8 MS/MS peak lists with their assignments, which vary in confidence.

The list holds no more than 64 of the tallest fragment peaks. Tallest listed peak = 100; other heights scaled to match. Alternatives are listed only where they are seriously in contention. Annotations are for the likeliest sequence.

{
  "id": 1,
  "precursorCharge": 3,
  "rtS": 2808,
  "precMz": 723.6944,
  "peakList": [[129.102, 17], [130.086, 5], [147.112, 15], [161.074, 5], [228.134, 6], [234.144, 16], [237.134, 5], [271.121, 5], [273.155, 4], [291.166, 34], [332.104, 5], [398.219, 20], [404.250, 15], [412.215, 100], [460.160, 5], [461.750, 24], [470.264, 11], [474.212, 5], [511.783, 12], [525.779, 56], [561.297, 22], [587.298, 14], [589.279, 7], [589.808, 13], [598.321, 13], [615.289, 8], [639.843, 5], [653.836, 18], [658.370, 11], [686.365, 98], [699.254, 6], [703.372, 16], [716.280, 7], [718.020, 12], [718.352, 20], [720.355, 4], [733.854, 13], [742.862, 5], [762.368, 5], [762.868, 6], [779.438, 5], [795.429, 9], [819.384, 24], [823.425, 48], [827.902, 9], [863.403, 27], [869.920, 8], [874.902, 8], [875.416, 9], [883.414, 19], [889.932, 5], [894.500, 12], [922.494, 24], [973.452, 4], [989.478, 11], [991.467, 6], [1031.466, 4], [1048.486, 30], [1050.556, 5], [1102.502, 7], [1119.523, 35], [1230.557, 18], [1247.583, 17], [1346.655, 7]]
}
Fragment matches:
ion	m/z
y(1) +K	147.112
y(2) +S	234.144
y(3) +G	291.166
y(4) +I	404.250
y(7) +GNQ	703.372
y(8) +C[Carbamidomethyl]	863.403
y(9) +Q	991.467
y(10) +G	1048.486
y(11) +A	1119.523
y(12) +Q	1247.583
y(13) +V	1346.655
b(3) +[Carbamidomethyl]-MRE	474.212
b(4) +I	587.298
b(5) +V	686.365
b(6) +H	823.425
b(6)²⁺	412.215
b(7) +V	922.494
b(7)²⁺	461.750
b(8) +Q	1050.556
b(8)²⁺	525.779
b(9)²⁺ +A	561.297
b(10)²⁺ +G	589.808
b(11)²⁺ +Q	653.836
b(12)²⁺ +C[Carbamidomethyl]	733.854
b(13)²⁺ +G	762.368
b(14)²⁺ +N	819.384
b(15)²⁺ +Q	883.414
y(1)-H2O	129.102
y(1)-NH3	130.086
y(3)-H2O	273.155
y(9)-H2O	973.452
y(10)-NH3	1031.466
y(11)-NH3	1102.502
y(12)-NH3	1230.557
y(12)-H2O²⁺	615.289
b(15)-NH3²⁺	874.902
a(1)	161.074
a(5)	658.370
a(6)	795.429
a(7)	894.500
precursor-NH3³⁺	718.020
internal VQ	228.134
internal VH	237.134
internal C[Carbamidomethyl]GN	332.104
internal QC[Carbamidomethyl]GN	460.160
precursor-NH3³⁺ M+1	718.352
b(13)²⁺ M+1	762.868
Rank 1: [Carbamidomethyl]-MREIVHVQAGQC[Carbamidomethyl]GNQIGSK [40%]; alternatively MRE[Carbamidomethyl]IVHVQAGQC[Carbamidomethyl]GNQIGSK [25%]

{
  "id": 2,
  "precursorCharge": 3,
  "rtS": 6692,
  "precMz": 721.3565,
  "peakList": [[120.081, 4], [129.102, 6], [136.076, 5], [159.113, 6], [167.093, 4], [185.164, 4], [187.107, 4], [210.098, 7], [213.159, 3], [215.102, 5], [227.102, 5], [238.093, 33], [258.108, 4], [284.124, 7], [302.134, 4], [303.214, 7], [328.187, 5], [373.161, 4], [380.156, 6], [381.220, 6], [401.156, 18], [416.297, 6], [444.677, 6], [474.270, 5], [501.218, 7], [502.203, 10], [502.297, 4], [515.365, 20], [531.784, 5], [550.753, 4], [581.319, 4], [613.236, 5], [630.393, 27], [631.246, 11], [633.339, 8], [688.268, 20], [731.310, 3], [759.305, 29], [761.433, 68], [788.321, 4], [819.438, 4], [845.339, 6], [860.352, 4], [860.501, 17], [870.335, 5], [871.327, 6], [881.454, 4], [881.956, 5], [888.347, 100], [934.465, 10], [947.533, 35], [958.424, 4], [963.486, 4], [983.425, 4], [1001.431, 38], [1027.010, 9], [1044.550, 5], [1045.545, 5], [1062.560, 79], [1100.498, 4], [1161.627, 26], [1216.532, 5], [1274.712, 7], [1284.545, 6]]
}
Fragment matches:
ion	m/z
y(2) +RK	303.214
y(3) +I	416.297
y(4) +V	515.365
y(5) +D	630.393
y(6) +M	761.433
y(6)²⁺	381.220
y(7) +V	860.501
y(8) +S	947.533
y(8)²⁺	474.270
y(9) +D	1062.560
y(9)²⁺	531.784
y(10) +V	1161.627
y(10)²⁺	581.319
y(11) +L	1274.712
y(16)²⁺	881.454
b(2) +[Carbamyl]-GH	238.093
b(3) +Y	401.156
b(4) +T	502.203
b(5) +E	631.246
b(6) +G	688.268
b(7) +A	759.305
b(7)²⁺	380.156
b(8) +E	888.347
b(8)²⁺	444.677
b(9) +L	1001.431
b(9)²⁺	501.218
b(10) +V	1100.498
b(10)²⁺	550.753
y(1)-H2O	129.102
y(9)-H2O	1044.550
b(5)-H2O	613.236
b(8)-H2O	870.335
b(9)-H2O	983.425
b(12)-H2O	1284.545
a(2)	210.098
a(3)	373.161
a(7)	731.310
a(8)	860.352
internal SV-CO	159.113
internal LV-CO	185.164
internal SV	187.107
internal LV	213.159
internal VD	215.102
internal EGA	258.108
internal VDS-H2O	284.124
internal VDS	302.134
internal LVD	328.187
Y immonium	136.076
y(16)²⁺ M+1	881.956
y(9)-H2O M+1	1045.545
Rank 1: [Carbamyl]-GHYTEGAELVDSVMDVIRK [85%]
Modifications: carbamylation on the N-terminus | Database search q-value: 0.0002 | Protein: Tubulin beta chain (LOC113508948, A0A7E5X5Y1)

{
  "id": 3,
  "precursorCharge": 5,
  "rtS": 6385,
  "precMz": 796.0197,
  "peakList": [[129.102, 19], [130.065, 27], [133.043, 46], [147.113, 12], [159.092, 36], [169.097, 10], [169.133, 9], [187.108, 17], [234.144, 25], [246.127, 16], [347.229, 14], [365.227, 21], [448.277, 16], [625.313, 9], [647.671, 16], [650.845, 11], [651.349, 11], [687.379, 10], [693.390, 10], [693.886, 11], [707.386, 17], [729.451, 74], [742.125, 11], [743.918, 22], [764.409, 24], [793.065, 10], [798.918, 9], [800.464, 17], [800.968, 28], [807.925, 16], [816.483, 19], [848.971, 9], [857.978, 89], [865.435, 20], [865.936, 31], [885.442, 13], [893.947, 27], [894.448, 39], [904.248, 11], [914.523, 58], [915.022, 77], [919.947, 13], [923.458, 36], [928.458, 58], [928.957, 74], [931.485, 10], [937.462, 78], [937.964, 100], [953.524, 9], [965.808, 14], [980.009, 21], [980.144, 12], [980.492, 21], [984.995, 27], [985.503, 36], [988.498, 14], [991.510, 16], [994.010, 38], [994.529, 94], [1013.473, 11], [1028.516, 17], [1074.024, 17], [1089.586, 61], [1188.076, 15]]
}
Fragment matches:
ion	m/z
y(1) +K	147.113
y(2) +S	234.144
y(3) +I	347.229
y(4) +T	448.277
y(7) +PAL	729.451
y(7)²⁺	365.227
y(8) +S	816.483
y(12)²⁺	687.379
y(13)²⁺ +L	743.918
y(14)²⁺ +I	800.464
y(15)²⁺ +D	857.978
y(16)²⁺ +L	914.523
y(17)²⁺ +C[Carbamidomethyl]	994.529
b(9)	1089.586
b(11)²⁺ +PN	650.845
b(12)²⁺ +I	707.386
b(13)²⁺ +N	764.409
b(14)²⁺ +S	807.925
b(15)²⁺ +N[Deamidated]	865.435
b(16)²⁺ +G	893.947
b(17)²⁺ +S	937.462
b(17)³⁺	625.313
b(18)²⁺ +I	994.010
b(19)²⁺ +C[Carbamidomethyl]	1074.024
b(21)²⁺ +LD	1188.076
b(26)³⁺	991.510
y(1)-H2O	129.102
y(15)-H2O²⁺	848.971
b(14)-H2O²⁺	798.918
b(16)-NH3²⁺	885.442
b(17)-H2O²⁺	928.458
b(17)-NH3²⁺	928.957
b(18)-H2O²⁺	984.995
b(18)-NH3²⁺	985.503
internal PA	169.097
C(cam) immonium	133.043
W immonium	159.092
b(11)²⁺ M+1	651.349
y(14)²⁺ M+1	800.968
b(15)²⁺ M+1	865.936
b(16)²⁺ M+1	894.448
y(16)²⁺ M+1	915.022
b(17)²⁺ M+1	937.964
Rank 1: VAFTTRIYHPNINSN[Deamidated]GSIC[Carbamidomethyl]LDILRSQWSPALTISK with an M+2 precursor [90%]
Modifications: deamidation on N15 and carbamidomethylation on C19 | Protein: E2 ubiquitin-conjugating enzyme (LOC113497745, A0A7E5VYQ3)

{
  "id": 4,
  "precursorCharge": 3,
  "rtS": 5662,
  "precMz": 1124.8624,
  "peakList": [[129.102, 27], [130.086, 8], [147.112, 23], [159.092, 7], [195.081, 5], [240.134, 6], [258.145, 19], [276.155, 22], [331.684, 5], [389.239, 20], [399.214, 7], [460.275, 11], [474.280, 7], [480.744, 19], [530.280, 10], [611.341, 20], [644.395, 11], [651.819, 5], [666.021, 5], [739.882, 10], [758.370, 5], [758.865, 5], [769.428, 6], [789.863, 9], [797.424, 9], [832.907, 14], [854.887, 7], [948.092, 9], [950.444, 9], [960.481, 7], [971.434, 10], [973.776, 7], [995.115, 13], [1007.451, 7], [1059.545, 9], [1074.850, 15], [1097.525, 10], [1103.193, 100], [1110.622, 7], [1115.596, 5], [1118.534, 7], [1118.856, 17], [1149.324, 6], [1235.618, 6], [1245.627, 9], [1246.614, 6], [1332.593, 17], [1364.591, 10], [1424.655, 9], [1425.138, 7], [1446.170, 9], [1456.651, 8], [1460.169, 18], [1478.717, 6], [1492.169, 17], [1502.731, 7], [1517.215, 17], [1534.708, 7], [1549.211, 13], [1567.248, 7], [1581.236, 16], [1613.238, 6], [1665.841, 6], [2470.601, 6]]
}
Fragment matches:
ion	m/z
y(1) +K	147.112
y(2) +E	276.155
y(3) +L	389.239
y(4) +A	460.275
y(6) +LA	644.395
y(10)	1115.596
y(13)²⁺ +FSE	739.882
y(15)²⁺ +GE	832.907
b(4)	474.280
b(5) +H	611.341
b(6) +W	797.424
b(6)²⁺	399.214
b(7) +Y	960.481
b(7)²⁺	480.744
b(8) +V	1059.545
b(8)²⁺	530.280
b(10) +GE	1245.627
b(11)²⁺ +G	651.819
b(13)²⁺ +M[Oxidation]E	789.863
b(23)²⁺	1364.591
b(25)²⁺ +LA	1456.651
b(26)²⁺ +A	1492.169
b(28)²⁺ +LE	1613.238
y(1)-H2O	129.102
y(1)-NH3	130.086
y(2)-H2O	258.145
a(6)	769.428
precursor-CH4SO³⁺	1103.193
precursor-NH3³⁺	1118.856
W immonium	159.092
Rank 1: RAFVHWYVGEGM[Oxidation]EEGEFSEAREDLAALEK with an M+1 precursor [99%]
Modifications: oxidation on M12 | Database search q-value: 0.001

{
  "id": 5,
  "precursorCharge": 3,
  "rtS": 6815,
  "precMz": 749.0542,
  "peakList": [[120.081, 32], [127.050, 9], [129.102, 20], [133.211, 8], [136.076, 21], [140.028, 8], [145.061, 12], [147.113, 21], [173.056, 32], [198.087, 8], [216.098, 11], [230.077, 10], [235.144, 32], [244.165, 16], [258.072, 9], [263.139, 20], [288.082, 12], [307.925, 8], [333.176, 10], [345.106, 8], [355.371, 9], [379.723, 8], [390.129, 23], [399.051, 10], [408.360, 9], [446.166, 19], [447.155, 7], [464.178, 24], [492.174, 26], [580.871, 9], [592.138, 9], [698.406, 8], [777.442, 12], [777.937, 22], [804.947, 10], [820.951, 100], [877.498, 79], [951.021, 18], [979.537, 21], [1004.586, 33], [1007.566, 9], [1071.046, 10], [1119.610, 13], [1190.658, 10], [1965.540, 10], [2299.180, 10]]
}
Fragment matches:
ion	m/z
y(1) +K	147.113
y(3) +GE	333.176
y(12)²⁺	698.406
y(14)²⁺ +SA	777.442
y(15)²⁺ +S	820.951
y(16)²⁺ +I	877.498
y(17)²⁺ +F	951.021
y(18)²⁺ +G	979.537
b(2) +DG	173.056
b(3) +N[Deamidated]	288.082
b(4) +G	345.106
b(5) +F	492.174
y(1)-H2O	129.102
a(2)	145.061
a(5)	464.178
internal GN[Deamidated]G	230.077
F immonium	120.081
y(14)²⁺ M+1	777.937
Rank 1: DGN[Deamidated]GFISSAELRHLLSTLGEK [90%]
Modifications: deamidation on N3 | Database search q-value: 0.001 | Protein: Myosin-2 essential light chain isoform X1 (LOC113506308, A0A7E5WVS6)

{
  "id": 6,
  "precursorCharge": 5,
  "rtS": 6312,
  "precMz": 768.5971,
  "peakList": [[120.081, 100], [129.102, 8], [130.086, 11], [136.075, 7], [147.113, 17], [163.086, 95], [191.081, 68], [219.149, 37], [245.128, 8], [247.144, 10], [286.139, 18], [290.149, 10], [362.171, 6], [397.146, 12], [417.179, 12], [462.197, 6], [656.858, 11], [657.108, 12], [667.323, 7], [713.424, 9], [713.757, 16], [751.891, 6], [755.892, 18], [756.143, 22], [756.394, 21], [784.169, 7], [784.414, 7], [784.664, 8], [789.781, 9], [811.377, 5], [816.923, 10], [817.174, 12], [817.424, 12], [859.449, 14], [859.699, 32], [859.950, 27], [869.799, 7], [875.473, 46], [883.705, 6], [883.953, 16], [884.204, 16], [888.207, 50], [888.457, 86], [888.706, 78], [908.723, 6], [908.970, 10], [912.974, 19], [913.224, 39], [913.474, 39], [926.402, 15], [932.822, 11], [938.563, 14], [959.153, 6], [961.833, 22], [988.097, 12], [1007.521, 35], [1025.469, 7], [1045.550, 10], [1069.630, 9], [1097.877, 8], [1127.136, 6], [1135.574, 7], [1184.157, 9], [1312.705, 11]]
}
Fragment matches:
ion	m/z
y(1) +K	147.113
y(17)²⁺	938.563
y(18)²⁺ +V	988.097
y(19)²⁺ +Y	1069.630
y(19)³⁺	713.424
y(20)²⁺ +D	1127.136
y(21)²⁺ +N	1184.157
y(21)³⁺	789.781
y(23)²⁺ +PC[Carbamidomethyl]	1312.705
y(23)³⁺	875.473
y(25)³⁺ +GD	932.822
y(26)³⁺ +S	961.833
y(27)³⁺ +H	1007.521
b(1) +[Carbamyl]-F	191.081
b(2) +V	290.149
b(4) +DG	462.197
y(1)-H2O	129.102
y(1)-NH3	130.086
a(1)	163.086
internal DGL	286.139
internal HSGD	397.146
internal DGLM	417.179
F immonium	120.081
Y immonium	136.075
y(19)³⁺ M+1	713.757
Rank 1: [Carbamyl]-FVDGLMIHSGDPC[Carbamidomethyl]NDYVNTATRHVLLRQGVLGIK [35%]

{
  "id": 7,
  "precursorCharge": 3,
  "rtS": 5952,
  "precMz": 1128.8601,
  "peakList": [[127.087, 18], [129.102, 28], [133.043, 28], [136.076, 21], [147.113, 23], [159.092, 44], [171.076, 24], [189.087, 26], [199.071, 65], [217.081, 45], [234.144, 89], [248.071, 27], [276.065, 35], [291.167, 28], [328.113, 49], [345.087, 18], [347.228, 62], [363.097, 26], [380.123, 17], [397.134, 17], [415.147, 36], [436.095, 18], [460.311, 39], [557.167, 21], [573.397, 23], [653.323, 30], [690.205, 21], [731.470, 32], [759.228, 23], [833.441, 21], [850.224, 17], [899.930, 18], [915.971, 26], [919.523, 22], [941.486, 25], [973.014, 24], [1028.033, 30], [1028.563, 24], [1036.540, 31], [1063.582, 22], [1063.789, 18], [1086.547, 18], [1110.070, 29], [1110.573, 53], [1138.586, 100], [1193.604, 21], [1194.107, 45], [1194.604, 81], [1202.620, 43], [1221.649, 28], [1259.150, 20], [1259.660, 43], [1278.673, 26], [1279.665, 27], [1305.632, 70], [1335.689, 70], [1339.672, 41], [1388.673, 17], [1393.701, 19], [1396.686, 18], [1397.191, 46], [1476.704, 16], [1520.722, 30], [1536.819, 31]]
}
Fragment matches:
ion	m/z
y(1) +K	147.113
y(2) +S	234.144
y(3) +I	347.228
y(4) +L	460.311
y(5) +L	573.397
y(7) +GT	731.470
y(9) +GM	919.523
y(11) +GS	1063.582
y(13) +GT	1221.649
y(14) +G	1278.673
y(15) +G	1335.689
y(19)²⁺	915.971
y(21)²⁺ +QL	1036.540
y(22)²⁺ +F	1110.070
y(23)²⁺ +G	1138.586
y(24)²⁺ +Q	1202.620
y(25)²⁺ +L	1259.150
y(27)²⁺ +DC[Carbamidomethyl]	1396.686
y(28)²⁺ +C[Carbamidomethyl]	1476.704
b(2) +ES	217.081
y(1)-H2O	129.102
y(21)-NH3²⁺	1028.033
y(24)-H2O²⁺	1193.604
y(24)-NH3²⁺	1194.107
b(2)-H2O	199.071
b(3)-H2O	328.113
b(4)-H2O	415.147
b(6)-H2O	690.205
b(7)-H2O	850.224
a(2)	189.087
internal SC[Carbamidomethyl]	248.071
internal C[Carbamidomethyl]D	276.065
internal SC[Carbamidomethyl]D-H2O	345.087
internal SC[Carbamidomethyl]D	363.097
internal C[Carbamidomethyl]DC[Carbamidomethyl]	436.095
C(cam) immonium	133.043
y(22)²⁺ M+1	1110.573
y(24)-NH3²⁺ M+1	1194.604
y(25)²⁺ M+1	1259.660
y(27)²⁺ M+1	1397.191
Rank 1: ESESC[Carbamidomethyl]DC[Carbamidomethyl]LQGFQLTH[Carbamidomethyl]SLGGGTGSGMGTLLISK [70%]

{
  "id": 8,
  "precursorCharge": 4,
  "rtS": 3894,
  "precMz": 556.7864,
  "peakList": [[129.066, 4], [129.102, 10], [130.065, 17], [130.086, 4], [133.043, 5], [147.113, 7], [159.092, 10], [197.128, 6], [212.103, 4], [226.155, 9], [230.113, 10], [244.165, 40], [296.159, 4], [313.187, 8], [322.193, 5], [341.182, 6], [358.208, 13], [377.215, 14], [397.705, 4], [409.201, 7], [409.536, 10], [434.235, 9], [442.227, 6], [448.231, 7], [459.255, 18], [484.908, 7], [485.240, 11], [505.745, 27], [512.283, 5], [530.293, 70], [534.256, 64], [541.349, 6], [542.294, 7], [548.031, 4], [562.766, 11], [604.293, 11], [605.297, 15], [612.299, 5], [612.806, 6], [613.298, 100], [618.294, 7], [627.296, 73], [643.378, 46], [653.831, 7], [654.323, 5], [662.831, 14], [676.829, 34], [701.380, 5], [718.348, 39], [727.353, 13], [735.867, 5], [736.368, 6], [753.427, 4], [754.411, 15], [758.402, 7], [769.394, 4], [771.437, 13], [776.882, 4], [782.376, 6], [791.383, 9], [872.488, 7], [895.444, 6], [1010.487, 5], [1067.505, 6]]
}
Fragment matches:
ion	m/z
y(1) +K	147.113
y(2) +P	244.165
y(3) +N	358.208
y(4) +T	459.255
y(5) +A	530.293
y(6) +I	643.378
y(6)²⁺	322.193
y(7) +Q	771.437
y(8) +T	872.488
b(5)	541.349
b(6) +C[Carbamidomethyl]	701.380
b(7) +G	758.402
b(8)²⁺ +H	448.231
b(9) +N[Deamidated]	1010.487
b(9)²⁺	505.745
b(10) +G	1067.505
b(10)²⁺	534.256
b(11)²⁺ +W	627.296
b(12)²⁺ +V	676.829
b(13)²⁺ +T	727.353
b(13)³⁺	485.240
b(14)²⁺ +Q	791.383
y(1)-H2O	129.102
y(1)-NH3	130.086
y(2)-H2O	226.155
y(3)-NH3	341.182
y(4)-NH3	442.227
y(5)-H2O	512.283
y(6)-H2O²⁺	313.187
y(7)-H2O	753.427
y(7)-NH3	754.411
y(7)-H2O²⁺	377.215
b(11)-H2O²⁺	618.294
b(13)-H2O²⁺	718.348
b(14)-H2O²⁺	782.376
internal NP	212.103
internal TQ	230.113
C(cam) immonium	133.043
W immonium	159.092
Rank 1: LRGTLC[Carbamidomethyl]GHN[Deamidated]GWVTQIATNPK [99%]
Modifications: carbamidomethylation on C6 and deamidation on N9 | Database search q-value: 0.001 | Protein: Small ribosomal subunit protein RACK1 (LOC113499550, A0A7E5W5F8)

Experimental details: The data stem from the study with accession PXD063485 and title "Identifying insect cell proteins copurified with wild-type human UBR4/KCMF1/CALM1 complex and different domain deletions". Organism of origin: Trichoplusia ni. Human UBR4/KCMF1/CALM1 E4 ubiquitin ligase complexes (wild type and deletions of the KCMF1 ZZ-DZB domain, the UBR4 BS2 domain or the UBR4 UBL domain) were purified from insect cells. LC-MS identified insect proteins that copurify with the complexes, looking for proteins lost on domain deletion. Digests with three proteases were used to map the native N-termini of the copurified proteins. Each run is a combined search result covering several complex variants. Sample conditions: strain: High Five cells; material: purified recombinant human UBR4/KCMF1/CALM1 complex with copurified insect proteins; extract: HisTrap affinity and size-exclusion purification. Cleaved with trypsin. MS instrument: Orbitrap Exploris 480 | fragmentation: HCD.